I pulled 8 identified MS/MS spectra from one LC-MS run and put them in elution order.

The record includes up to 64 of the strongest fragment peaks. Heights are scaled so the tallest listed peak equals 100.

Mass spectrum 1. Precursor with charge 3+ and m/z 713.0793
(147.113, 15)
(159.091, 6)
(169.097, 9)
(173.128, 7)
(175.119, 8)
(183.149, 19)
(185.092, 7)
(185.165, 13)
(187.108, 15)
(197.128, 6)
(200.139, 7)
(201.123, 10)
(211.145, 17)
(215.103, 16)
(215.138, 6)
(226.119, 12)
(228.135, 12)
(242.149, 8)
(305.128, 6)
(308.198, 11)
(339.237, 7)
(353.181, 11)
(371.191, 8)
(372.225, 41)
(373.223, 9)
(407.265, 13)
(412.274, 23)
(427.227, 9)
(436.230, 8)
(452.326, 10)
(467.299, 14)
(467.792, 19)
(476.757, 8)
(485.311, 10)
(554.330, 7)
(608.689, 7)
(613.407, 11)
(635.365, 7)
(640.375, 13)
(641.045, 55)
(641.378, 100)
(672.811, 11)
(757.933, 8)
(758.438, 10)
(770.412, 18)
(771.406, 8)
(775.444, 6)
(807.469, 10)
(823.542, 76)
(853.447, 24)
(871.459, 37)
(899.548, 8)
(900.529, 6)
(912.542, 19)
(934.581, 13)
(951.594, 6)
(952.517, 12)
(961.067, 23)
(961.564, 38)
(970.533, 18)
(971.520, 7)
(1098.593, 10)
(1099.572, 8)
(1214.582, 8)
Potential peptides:
1. VDPPIVFSETVQPIKLPQK selected as M+2 (confidence 99%)
Protein match: Peptidase S1 domain-containing protein (PSYICH_LOCUS14576, A0A9P0GLD4)
Species: Psylliodes chrysocephalus
Precursor neutral mass: 2136.216 Da (M+2 peak)
Explained peaks:
(147.113, 15) <y1+>
(159.091, 6) <none>
(169.097, 9) <none>
(173.128, 7) <none>
(175.119, 8) <none>
(183.149, 19) <none>
(185.092, 7) <none>
(185.165, 13) <none>
(187.108, 15) <a2+>
(197.128, 6) <none>
(200.139, 7) <none>
(201.123, 10) <none>
(211.145, 17) <none>
(215.103, 16) <b2+>
(215.138, 6) <none>
(226.119, 12) <none>
(228.135, 12) <none>
(242.149, 8) <none>
(305.128, 6) <none>
(308.198, 11) <internal PPI>
(339.237, 7) <none>
(353.181, 11) <none>
(371.191, 8) <none>
(372.225, 41) <y3+>
(373.223, 9) <none>
(407.265, 13) <internal PPIV>
(412.274, 23) <y7++>
(427.227, 9) <none>
(436.230, 8) <none>
(452.326, 10) <internal PIKL>
(467.299, 14) <y4-H2O+>
(467.792, 19) <y8-NH3++>
(476.757, 8) <none>
(485.311, 10) <y4+>
(554.330, 7) <internal PPIVF>
(608.689, 7) <y16+++>
(613.407, 11) <y5+>
(635.365, 7) <none>
(640.375, 13) <none>
(641.045, 55) <y17+++>
(641.378, 100) <y17+++ iso1>
(672.811, 11) <none>
(757.933, 8) <y13++>
(758.438, 10) <y13++ iso1>
(770.412, 18) <none>
(771.406, 8) <none>
(775.444, 6) <none>
(807.469, 10) <y14++>
(823.542, 76) <y7+>
(853.447, 24) <none>
(871.459, 37) <none>
(899.548, 8) <none>
(900.529, 6) <none>
(912.542, 19) <y16++>
(934.581, 13) <y8-NH3+>
(951.594, 6) <y8+>
(952.517, 12) <none>
(961.067, 23) <y17++>
(961.564, 38) <y17++ iso1>
(970.533, 18) <none>
(971.520, 7) <none>
(1098.593, 10) <none>
(1099.572, 8) <none>
(1214.582, 8) <none>

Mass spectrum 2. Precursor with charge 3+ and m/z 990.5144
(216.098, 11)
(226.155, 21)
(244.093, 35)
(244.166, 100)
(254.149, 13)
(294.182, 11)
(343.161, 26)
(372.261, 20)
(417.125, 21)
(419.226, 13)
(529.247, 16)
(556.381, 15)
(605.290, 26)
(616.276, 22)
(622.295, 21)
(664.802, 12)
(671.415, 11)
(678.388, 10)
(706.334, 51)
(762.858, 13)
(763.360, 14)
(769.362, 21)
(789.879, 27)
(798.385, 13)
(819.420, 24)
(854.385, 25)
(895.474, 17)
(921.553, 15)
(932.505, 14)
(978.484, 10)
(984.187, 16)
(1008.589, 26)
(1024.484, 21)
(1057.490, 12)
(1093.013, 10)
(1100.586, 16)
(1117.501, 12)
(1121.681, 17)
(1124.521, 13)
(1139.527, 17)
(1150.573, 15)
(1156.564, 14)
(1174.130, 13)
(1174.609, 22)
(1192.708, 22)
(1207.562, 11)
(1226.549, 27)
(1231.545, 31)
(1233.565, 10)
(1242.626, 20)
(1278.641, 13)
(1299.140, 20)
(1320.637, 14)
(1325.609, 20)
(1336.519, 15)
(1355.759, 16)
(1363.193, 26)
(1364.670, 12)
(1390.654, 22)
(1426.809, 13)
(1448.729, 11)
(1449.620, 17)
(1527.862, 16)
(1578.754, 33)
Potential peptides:
1. IGDGAAHFGYQNPLTAYALSHIDALKPK selected as M+1 (confidence 99%)
Protein match: Glycoside hydrolase family protein 48 (PSYICH_LOCUS4914, A0A9P0CRY6)
Species: Psylliodes chrysocephalus
Precursor neutral mass: 2968.521 Da (M+1 peak)
Explained peaks:
(216.098, 11) <none>
(226.155, 21) <y2-H2O+>
(244.093, 35) <internal DGA>
(244.166, 100) <y2+>
(254.149, 13) <none>
(294.182, 11) <none>
(343.161, 26) <b4+>
(372.261, 20) <y3+>
(417.125, 21) <none>
(419.226, 13) <internal AYAL>
(529.247, 16) <none>
(556.381, 15) <y5+>
(605.290, 26) <none>
(616.276, 22) <b12++>
(622.295, 21) <b7+>
(664.802, 12) <b13++>
(671.415, 11) <y6+>
(678.388, 10) <y12++>
(706.334, 51) <none>
(762.858, 13) <b15-H2O++>
(763.360, 14) <b15-NH3++>
(769.362, 21) <b8+>
(789.879, 27) <none>
(798.385, 13) <b16-H2O++>
(819.420, 24) <none>
(854.385, 25) <none>
(895.474, 17) <none>
(921.553, 15) <y8+>
(932.505, 14) <none>
(978.484, 10) <none>
(984.187, 16) <precursor-H2O+++>
(1008.589, 26) <y9+>
(1024.484, 21) <b20++>
(1057.490, 12) <none>
(1093.013, 10) <b21++>
(1100.586, 16) <y20++>
(1117.501, 12) <b11+>
(1121.681, 17) <y10+>
(1124.521, 13) <none>
(1139.527, 17) <none>
(1150.573, 15) <none>
(1156.564, 14) <none>
(1174.130, 13) <y21++>
(1174.609, 22) <none>
(1192.708, 22) <y11+>
(1207.562, 11) <none>
(1226.549, 27) <none>
(1231.545, 31) <b12+>
(1233.565, 10) <none>
(1242.626, 20) <none>
(1278.641, 13) <none>
(1299.140, 20) <b25++>
(1320.637, 14) <none>
(1325.609, 20) <none>
(1336.519, 15) <none>
(1355.759, 16) <y12+>
(1363.193, 26) <b26++>
(1364.670, 12) <none>
(1390.654, 22) <none>
(1426.809, 13) <y13+>
(1448.729, 11) <none>
(1449.620, 17) <none>
(1527.862, 16) <y14+>
(1578.754, 33) <none>

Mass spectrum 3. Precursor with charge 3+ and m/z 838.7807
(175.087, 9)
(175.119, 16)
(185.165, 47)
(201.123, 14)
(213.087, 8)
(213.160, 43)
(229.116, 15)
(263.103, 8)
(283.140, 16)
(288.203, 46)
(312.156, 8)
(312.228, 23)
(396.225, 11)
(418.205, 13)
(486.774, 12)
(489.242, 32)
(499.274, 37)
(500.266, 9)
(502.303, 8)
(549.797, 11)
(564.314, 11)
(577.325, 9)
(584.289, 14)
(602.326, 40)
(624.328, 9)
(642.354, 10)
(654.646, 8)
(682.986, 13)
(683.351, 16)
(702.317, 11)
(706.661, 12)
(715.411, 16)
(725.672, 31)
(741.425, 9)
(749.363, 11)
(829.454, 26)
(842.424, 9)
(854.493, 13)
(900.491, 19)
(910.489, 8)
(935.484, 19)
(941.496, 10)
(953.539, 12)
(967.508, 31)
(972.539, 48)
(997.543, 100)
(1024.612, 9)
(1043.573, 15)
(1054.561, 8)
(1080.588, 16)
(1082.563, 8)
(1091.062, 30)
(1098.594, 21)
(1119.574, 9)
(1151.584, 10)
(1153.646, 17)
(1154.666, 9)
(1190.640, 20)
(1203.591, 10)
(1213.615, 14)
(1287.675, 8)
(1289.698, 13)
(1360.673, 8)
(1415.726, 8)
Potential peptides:
1. VIVLDKGEVAEFDTPANLLANER selected as M+1 (confidence 99%)
Precursor neutral mass: 2513.320 Da (M+1 peak)
Explained peaks:
(175.087, 9) <none>
(175.119, 16) <y1+>
(185.165, 47) <a2+>
(201.123, 14) <none>
(213.087, 8) <none>
(213.160, 43) <b2+>
(229.116, 15) <none>
(263.103, 8) <internal FD>
(283.140, 16) <internal PAN>
(288.203, 46) <none>
(312.156, 8) <none>
(312.228, 23) <b3+>
(396.225, 11) <internal PANL>
(418.205, 13) <y3+>
(486.774, 12) <none>
(489.242, 32) <y4+>
(499.274, 37) <y9++>
(500.266, 9) <none>
(502.303, 8) <none>
(549.797, 11) <y10++>
(564.314, 11) <none>
(577.325, 9) <b11++>
(584.289, 14) <none>
(602.326, 40) <y5+>
(624.328, 9) <none>
(642.354, 10) <b12-NH3++>
(654.646, 8) <none>
(682.986, 13) <none>
(683.351, 16) <none>
(702.317, 11) <none>
(706.661, 12) <none>
(715.411, 16) <y6+>
(725.672, 31) <none>
(741.425, 9) <none>
(749.363, 11) <none>
(829.454, 26) <y7+>
(842.424, 9) <none>
(854.493, 13) <b8+>
(900.491, 19) <y8+>
(910.489, 8) <none>
(935.484, 19) <none>
(941.496, 10) <none>
(953.539, 12) <none>
(967.508, 31) <none>
(972.539, 48) <none>
(997.543, 100) <y9+>
(1024.612, 9) <b10+>
(1043.573, 15) <none>
(1054.561, 8) <none>
(1080.588, 16) <y10-H2O+>
(1082.563, 8) <none>
(1091.062, 30) <none>
(1098.594, 21) <y10+>
(1119.574, 9) <none>
(1151.584, 10) <none>
(1153.646, 17) <b11+>
(1154.666, 9) <none>
(1190.640, 20) <none>
(1203.591, 10) <none>
(1213.615, 14) <y11+>
(1287.675, 8) <none>
(1289.698, 13) <none>
(1360.673, 8) <y12+>
(1415.726, 8) <b13+>

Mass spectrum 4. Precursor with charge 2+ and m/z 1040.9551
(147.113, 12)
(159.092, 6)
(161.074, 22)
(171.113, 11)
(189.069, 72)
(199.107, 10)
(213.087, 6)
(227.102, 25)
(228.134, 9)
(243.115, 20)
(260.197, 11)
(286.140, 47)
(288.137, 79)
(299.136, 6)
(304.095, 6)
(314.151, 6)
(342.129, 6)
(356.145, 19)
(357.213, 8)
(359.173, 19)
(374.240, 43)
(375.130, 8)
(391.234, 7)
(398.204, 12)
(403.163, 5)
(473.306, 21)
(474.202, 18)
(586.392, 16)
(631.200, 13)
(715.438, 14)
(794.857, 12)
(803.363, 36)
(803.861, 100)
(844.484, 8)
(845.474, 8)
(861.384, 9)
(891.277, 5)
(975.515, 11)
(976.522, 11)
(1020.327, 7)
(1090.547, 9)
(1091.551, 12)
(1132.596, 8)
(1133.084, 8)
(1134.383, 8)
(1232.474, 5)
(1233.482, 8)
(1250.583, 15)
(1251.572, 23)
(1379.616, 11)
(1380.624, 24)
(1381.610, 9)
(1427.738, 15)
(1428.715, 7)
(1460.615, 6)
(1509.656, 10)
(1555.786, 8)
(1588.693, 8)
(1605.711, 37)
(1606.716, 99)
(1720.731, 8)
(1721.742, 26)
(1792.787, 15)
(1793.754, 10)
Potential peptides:
1. GMVADPEEC(cam)DMEELVNLK selected as M+2 (confidence 99%)
Protein match: NADPH--cytochrome P450 reductase (PSYICH_LOCUS1634, A0A9P0CGC0)
Species: Psylliodes chrysocephalus
Precursor neutral mass: 2079.896 Da (M+2 peak)
Explained peaks:
(147.113, 12) <y1+>
(159.092, 6) <none>
(161.074, 22) <a2+>
(171.113, 11) <internal VA>
(189.069, 72) <b2+>
(199.107, 10) <internal PE-CO>
(213.087, 6) <internal DP>
(227.102, 25) <internal PE>
(228.134, 9) <internal NL>
(243.115, 20) <none>
(260.197, 11) <y2+>
(286.140, 47) <internal VAD>
(288.137, 79) <b3+>
(299.136, 6) <none>
(304.095, 6) <none>
(314.151, 6) <none>
(342.129, 6) <internal DPE>
(356.145, 19) <internal PEE>
(357.213, 8) <y3-NH3+>
(359.173, 19) <b4+>
(374.240, 43) <y3+>
(375.130, 8) <none>
(391.234, 7) <none>
(398.204, 12) <none>
(403.163, 5) <none>
(473.306, 21) <y4+>
(474.202, 18) <b5+>
(586.392, 16) <y5+>
(631.200, 13) <internal PEEC(cam)D>
(715.438, 14) <y6+>
(794.857, 12) <y13-NH3++>
(803.363, 36) <y13++>
(803.861, 100) <y13++ iso1>
(844.484, 8) <y7+>
(845.474, 8) <none>
(861.384, 9) <none>
(891.277, 5) <none>
(975.515, 11) <y8+>
(976.522, 11) <y8+ iso1>
(1020.327, 7) <none>
(1090.547, 9) <y9+>
(1091.551, 12) <y9+ iso1>
(1132.596, 8) <none>
(1133.084, 8) <none>
(1134.383, 8) <none>
(1232.474, 5) <none>
(1233.482, 8) <none>
(1250.583, 15) <y10+>
(1251.572, 23) <none>
(1379.616, 11) <y11+>
(1380.624, 24) <y11+ iso1>
(1381.610, 9) <none>
(1427.738, 15) <none>
(1428.715, 7) <none>
(1460.615, 6) <none>
(1509.656, 10) <none>
(1555.786, 8) <none>
(1588.693, 8) <y13-NH3+>
(1605.711, 37) <y13+>
(1606.716, 99) <y13+ iso1>
(1720.731, 8) <y14+>
(1721.742, 26) <y14+ iso1>
(1792.787, 15) <none>
(1793.754, 10) <none>

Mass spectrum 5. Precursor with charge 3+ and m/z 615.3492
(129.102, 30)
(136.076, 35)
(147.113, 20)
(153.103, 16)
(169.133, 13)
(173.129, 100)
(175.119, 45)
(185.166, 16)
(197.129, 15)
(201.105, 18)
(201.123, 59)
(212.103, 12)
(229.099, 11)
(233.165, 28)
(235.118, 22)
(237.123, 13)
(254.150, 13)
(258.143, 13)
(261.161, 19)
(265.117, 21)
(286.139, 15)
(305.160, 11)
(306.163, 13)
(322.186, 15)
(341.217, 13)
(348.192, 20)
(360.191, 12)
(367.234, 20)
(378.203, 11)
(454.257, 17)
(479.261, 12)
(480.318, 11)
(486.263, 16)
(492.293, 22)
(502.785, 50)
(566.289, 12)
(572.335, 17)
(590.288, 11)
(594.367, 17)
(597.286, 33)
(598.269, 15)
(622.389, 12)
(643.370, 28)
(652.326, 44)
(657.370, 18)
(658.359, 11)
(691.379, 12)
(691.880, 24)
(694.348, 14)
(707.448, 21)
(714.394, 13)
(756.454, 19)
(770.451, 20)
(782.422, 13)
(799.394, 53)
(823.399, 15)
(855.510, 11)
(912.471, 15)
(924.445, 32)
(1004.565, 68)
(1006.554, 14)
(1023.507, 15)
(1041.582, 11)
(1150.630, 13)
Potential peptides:
1. QLVPGVLLVTEQSGFQK selected as M+1 (confidence 90%)
Protein match: DRBM domain-containing protein (PSYICH_LOCUS4179, A0A9P0CGT5)
Species: Psylliodes chrysocephalus
Precursor neutral mass: 1843.026 Da (M+1 peak)
Explained peaks:
(129.102, 30) <y1-H2O+>
(136.076, 35) <none>
(147.113, 20) <y1+>
(153.103, 16) <none>
(169.133, 13) <none>
(173.129, 100) <none>
(175.119, 45) <none>
(185.166, 16) <none>
(197.129, 15) <none>
(201.105, 18) <none>
(201.123, 59) <none>
(212.103, 12) <none>
(229.099, 11) <none>
(233.165, 28) <none>
(235.118, 22) <none>
(237.123, 13) <none>
(254.150, 13) <none>
(258.143, 13) <y2-NH3+>
(261.161, 19) <none>
(265.117, 21) <none>
(286.139, 15) <none>
(305.160, 11) <none>
(306.163, 13) <none>
(322.186, 15) <none>
(341.217, 13) <b3+>
(348.192, 20) <none>
(360.191, 12) <none>
(367.234, 20) <none>
(378.203, 11) <none>
(454.257, 17) <none>
(479.261, 12) <y4+>
(480.318, 11) <none>
(486.263, 16) <none>
(492.293, 22) <none>
(502.785, 50) <none>
(566.289, 12) <y5+>
(572.335, 17) <none>
(590.288, 11) <none>
(594.367, 17) <b6+>
(597.286, 33) <none>
(598.269, 15) <none>
(622.389, 12) <none>
(643.370, 28) <none>
(652.326, 44) <none>
(657.370, 18) <none>
(658.359, 11) <none>
(691.379, 12) <none>
(691.880, 24) <none>
(694.348, 14) <y6+>
(707.448, 21) <b7+>
(714.394, 13) <none>
(756.454, 19) <none>
(770.451, 20) <none>
(782.422, 13) <none>
(799.394, 53) <none>
(823.399, 15) <y7+>
(855.510, 11) <none>
(912.471, 15) <none>
(924.445, 32) <y8+>
(1004.565, 68) <none>
(1006.554, 14) <none>
(1023.507, 15) <y9+>
(1041.582, 11) <none>
(1150.630, 13) <none>

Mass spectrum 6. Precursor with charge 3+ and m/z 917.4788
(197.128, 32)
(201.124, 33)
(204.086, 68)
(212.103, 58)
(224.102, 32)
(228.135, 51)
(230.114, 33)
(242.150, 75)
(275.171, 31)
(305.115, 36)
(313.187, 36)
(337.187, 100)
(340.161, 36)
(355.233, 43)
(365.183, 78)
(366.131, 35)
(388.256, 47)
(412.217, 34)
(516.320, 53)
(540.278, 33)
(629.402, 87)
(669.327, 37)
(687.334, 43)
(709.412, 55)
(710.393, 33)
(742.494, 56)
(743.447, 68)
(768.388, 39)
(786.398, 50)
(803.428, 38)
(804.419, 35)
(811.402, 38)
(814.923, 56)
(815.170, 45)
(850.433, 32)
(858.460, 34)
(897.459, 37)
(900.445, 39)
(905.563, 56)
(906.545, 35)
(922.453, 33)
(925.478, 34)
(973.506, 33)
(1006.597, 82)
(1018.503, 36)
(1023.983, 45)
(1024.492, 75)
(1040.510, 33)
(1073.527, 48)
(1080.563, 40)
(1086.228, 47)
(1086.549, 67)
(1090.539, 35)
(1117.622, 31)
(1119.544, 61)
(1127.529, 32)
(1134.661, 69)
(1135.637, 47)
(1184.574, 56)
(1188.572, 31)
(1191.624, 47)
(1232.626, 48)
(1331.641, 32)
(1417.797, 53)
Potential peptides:
1. AGTQSLEVNWTGSPSVQTYILQIQK selected as M+2 (confidence 99%)
Protein match: Fibronectin type-III domain-containing protein (PSYICH_LOCUS4394, A0A9P0CJL8)
Species: Psylliodes chrysocephalus
Precursor neutral mass: 2749.415 Da (M+2 peak)
Explained peaks:
(197.128, 32) <none>
(201.124, 33) <none>
(204.086, 68) <none>
(212.103, 58) <b3-H2O+>
(224.102, 32) <none>
(228.135, 51) <none>
(230.114, 33) <b3+>
(242.150, 75) <none>
(275.171, 31) <y2+>
(305.115, 36) <none>
(313.187, 36) <none>
(337.187, 100) <none>
(340.161, 36) <b4-H2O+>
(355.233, 43) <internal ILQ>
(365.183, 78) <none>
(366.131, 35) <none>
(388.256, 47) <y3+>
(412.217, 34) <none>
(516.320, 53) <y4+>
(540.278, 33) <b6-H2O+>
(629.402, 87) <y5+>
(669.327, 37) <b7-H2O+>
(687.334, 43) <b7+>
(709.412, 55) <y12++>
(710.393, 33) <none>
(742.494, 56) <y6+>
(743.447, 68) <none>
(768.388, 39) <b8-H2O+>
(786.398, 50) <b8+>
(803.428, 38) <none>
(804.419, 35) <none>
(811.402, 38) <none>
(814.923, 56) <none>
(815.170, 45) <none>
(850.433, 32) <none>
(858.460, 34) <none>
(897.459, 37) <none>
(900.445, 39) <b9+>
(905.563, 56) <y7+>
(906.545, 35) <none>
(922.453, 33) <none>
(925.478, 34) <none>
(973.506, 33) <y17-NH3++>
(1006.597, 82) <y8+>
(1018.503, 36) <none>
(1023.983, 45) <none>
(1024.492, 75) <none>
(1040.510, 33) <none>
(1073.527, 48) <none>
(1080.563, 40) <none>
(1086.228, 47) <none>
(1086.549, 67) <none>
(1090.539, 35) <none>
(1117.622, 31) <y9-NH3+>
(1119.544, 61) <none>
(1127.529, 32) <none>
(1134.661, 69) <y9+>
(1135.637, 47) <none>
(1184.574, 56) <none>
(1188.572, 31) <none>
(1191.624, 47) <none>
(1232.626, 48) <none>
(1331.641, 32) <b13+>
(1417.797, 53) <y12+>

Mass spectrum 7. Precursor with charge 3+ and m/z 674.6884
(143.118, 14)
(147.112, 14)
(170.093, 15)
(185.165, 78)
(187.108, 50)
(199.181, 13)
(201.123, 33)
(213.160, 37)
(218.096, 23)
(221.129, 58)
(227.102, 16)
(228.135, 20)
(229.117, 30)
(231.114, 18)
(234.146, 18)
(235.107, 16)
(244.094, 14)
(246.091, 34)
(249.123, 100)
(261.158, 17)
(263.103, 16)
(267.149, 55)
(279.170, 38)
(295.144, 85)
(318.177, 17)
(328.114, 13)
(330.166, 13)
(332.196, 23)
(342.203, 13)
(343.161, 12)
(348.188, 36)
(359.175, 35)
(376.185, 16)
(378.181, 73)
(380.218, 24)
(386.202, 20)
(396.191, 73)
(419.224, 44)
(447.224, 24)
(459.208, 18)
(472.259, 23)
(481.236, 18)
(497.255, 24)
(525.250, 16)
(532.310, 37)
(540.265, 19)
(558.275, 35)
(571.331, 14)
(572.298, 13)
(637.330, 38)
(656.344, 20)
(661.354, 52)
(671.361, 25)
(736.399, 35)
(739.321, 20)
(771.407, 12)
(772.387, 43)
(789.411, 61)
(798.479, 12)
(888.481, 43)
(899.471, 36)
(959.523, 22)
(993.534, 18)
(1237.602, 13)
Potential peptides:
1. VIESEILDYAVQELANSK selected as M+1 (confidence 99%)
Protein match: Maestro heat-like repeat-containing protein family member 1 (PSYICH_LOCUS10837, A0A9P0D491)
Species: Psylliodes chrysocephalus
Precursor neutral mass: 2021.043 Da (M+1 peak)
Explained peaks:
(143.118, 14) <none>
(147.112, 14) <y1+>
(170.093, 15) <none>
(185.165, 78) <a2+>
(187.108, 50) <none>
(199.181, 13) <none>
(201.123, 33) <none>
(213.160, 37) <b2+>
(218.096, 23) <none>
(221.129, 58) <none>
(227.102, 16) <none>
(228.135, 20) <none>
(229.117, 30) <none>
(231.114, 18) <none>
(234.146, 18) <y2+>
(235.107, 16) <none>
(244.094, 14) <none>
(246.091, 34) <none>
(249.123, 100) <none>
(261.158, 17) <none>
(263.103, 16) <none>
(267.149, 55) <none>
(279.170, 38) <none>
(295.144, 85) <none>
(318.177, 17) <none>
(328.114, 13) <none>
(330.166, 13) <internal IES>
(332.196, 23) <none>
(342.203, 13) <b3+>
(343.161, 12) <none>
(348.188, 36) <y3+>
(359.175, 35) <none>
(376.185, 16) <none>
(378.181, 73) <none>
(380.218, 24) <none>
(386.202, 20) <y7-H2O++>
(396.191, 73) <none>
(419.224, 44) <y4+>
(447.224, 24) <none>
(459.208, 18) <internal IESE>
(472.259, 23) <none>
(481.236, 18) <none>
(497.255, 24) <none>
(525.250, 16) <none>
(532.310, 37) <y5+>
(540.265, 19) <b5-H2O+>
(558.275, 35) <b5+>
(571.331, 14) <none>
(572.298, 13) <none>
(637.330, 38) <none>
(656.344, 20) <none>
(661.354, 52) <y6+>
(671.361, 25) <b6+>
(736.399, 35) <none>
(739.321, 20) <none>
(771.407, 12) <y7-H2O+>
(772.387, 43) <y7-NH3+>
(789.411, 61) <y7+>
(798.479, 12) <none>
(888.481, 43) <y8+>
(899.471, 36) <b8+>
(959.523, 22) <y9+>
(993.534, 18) <none>
(1237.602, 13) <y11+>

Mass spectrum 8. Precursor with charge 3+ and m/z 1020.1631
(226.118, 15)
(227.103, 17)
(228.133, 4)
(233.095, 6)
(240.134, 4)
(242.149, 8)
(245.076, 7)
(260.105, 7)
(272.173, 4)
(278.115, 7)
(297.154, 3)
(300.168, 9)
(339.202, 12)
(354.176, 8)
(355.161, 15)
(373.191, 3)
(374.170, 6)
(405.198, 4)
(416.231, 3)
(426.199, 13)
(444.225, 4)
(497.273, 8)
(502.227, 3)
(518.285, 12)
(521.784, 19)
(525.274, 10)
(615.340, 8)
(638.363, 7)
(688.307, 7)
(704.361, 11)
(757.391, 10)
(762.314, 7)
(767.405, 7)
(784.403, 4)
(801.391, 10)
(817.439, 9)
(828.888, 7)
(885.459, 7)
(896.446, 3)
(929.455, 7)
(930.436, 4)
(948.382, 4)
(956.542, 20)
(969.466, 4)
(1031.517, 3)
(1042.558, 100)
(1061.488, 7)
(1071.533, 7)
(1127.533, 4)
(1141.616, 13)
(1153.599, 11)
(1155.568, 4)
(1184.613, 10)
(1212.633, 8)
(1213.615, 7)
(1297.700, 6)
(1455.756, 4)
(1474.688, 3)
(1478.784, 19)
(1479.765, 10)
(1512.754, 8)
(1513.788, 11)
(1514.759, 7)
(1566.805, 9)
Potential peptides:
1. EMPEFGAWLQQSSPEQAVPQLWIEEK selected as M+1 (confidence 90%)
Protein match: Dynein heavy chain, cytoplasmic (PSYICH_LOCUS14417, A0A9P0D5D5)
Species: Psylliodes chrysocephalus
Precursor neutral mass: 3057.467 Da (M+1 peak)
Explained peaks:
(226.118, 15) <none>
(227.103, 17) <none>
(228.133, 4) <none>
(233.095, 6) <a2+>
(240.134, 4) <none>
(242.149, 8) <none>
(245.076, 7) <none>
(260.105, 7) <none>
(272.173, 4) <none>
(278.115, 7) <none>
(297.154, 3) <none>
(300.168, 9) <none>
(339.202, 12) <internal PQL>
(354.176, 8) <none>
(355.161, 15) <internal PEQ>
(373.191, 3) <none>
(374.170, 6) <internal PEF>
(405.198, 4) <y3+>
(416.231, 3) <none>
(426.199, 13) <internal PEQA>
(444.225, 4) <none>
(497.273, 8) <none>
(502.227, 3) <internal PEFGA>
(518.285, 12) <y4+>
(521.784, 19) <y8++>
(525.274, 10) <none>
(615.340, 8) <none>
(638.363, 7) <internal PQLWI>
(688.307, 7) <internal PEFGAW>
(704.361, 11) <y5+>
(757.391, 10) <none>
(762.314, 7) <b7+>
(767.405, 7) <internal PQLWIE>
(784.403, 4) <none>
(801.391, 10) <none>
(817.439, 9) <y6+>
(828.888, 7) <none>
(885.459, 7) <none>
(896.446, 3) <none>
(929.455, 7) <none>
(930.436, 4) <none>
(948.382, 4) <b8+>
(956.542, 20) <none>
(969.466, 4) <none>
(1031.517, 3) <none>
(1042.558, 100) <y8+>
(1061.488, 7) <b9+>
(1071.533, 7) <none>
(1127.533, 4) <none>
(1141.616, 13) <y9+>
(1153.599, 11) <none>
(1155.568, 4) <none>
(1184.613, 10) <none>
(1212.633, 8) <y21++>
(1213.615, 7) <none>
(1297.700, 6) <none>
(1455.756, 4) <none>
(1474.688, 3) <none>
(1478.784, 19) <none>
(1479.765, 10) <none>
(1512.754, 8) <none>
(1513.788, 11) <none>
(1514.759, 7) <none>
(1566.805, 9) <y13+>

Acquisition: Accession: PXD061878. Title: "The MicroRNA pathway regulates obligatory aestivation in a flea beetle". Source species: Psylliodes chrysocephalus. Enzyme: trypsin. Precursors were fragmented using HCD; instrument: Q Exactive.